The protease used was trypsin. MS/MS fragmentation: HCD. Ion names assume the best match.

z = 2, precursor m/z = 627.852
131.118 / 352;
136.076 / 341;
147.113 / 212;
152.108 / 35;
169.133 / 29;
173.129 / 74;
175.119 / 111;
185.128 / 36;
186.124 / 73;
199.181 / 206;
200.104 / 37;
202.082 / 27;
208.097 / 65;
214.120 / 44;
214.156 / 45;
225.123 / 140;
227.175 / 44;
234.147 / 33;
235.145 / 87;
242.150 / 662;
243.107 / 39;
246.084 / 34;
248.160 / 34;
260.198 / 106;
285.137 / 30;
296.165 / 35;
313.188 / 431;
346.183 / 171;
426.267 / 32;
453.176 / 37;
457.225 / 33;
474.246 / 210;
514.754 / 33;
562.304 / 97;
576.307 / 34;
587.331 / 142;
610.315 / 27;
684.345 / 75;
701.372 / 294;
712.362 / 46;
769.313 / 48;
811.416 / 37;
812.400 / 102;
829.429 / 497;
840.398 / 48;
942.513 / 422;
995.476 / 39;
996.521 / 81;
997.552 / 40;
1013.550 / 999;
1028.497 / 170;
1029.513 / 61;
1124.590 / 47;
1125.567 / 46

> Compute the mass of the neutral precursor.
1253.689 Da, obtained as 2 × (m/z − 1.00728).

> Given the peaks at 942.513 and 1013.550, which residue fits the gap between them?
Here the gap is 71.037, a match for alanine (A) with its residue mass of 71.037.

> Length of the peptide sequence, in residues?
It has 11 residues.

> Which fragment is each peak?
175.119 (y1); 185.128 (int AL); 200.104 (int QA); 214.156 (a2); 225.123 (b2-NH3); 242.150 (b2); 243.107 (int QN); 296.165 (b3-NH3); 313.188 (b3); 346.183 (y3); 426.267 (b4); 474.246 (y4); 587.331 (y5); 684.345 (y6-NH3); 701.372 (y6); 812.400 (y7-NH3); 829.429 (y7); 942.513 (y8); 996.521 (y9-NH3); 1013.550 (y9); 1124.590 (y10-NH3)

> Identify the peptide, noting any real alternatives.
{"LQALQNIQGNR": "almost certain, 99%"}

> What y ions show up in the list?
y1, y3, y4, y5, y6, y7, y8 and y9.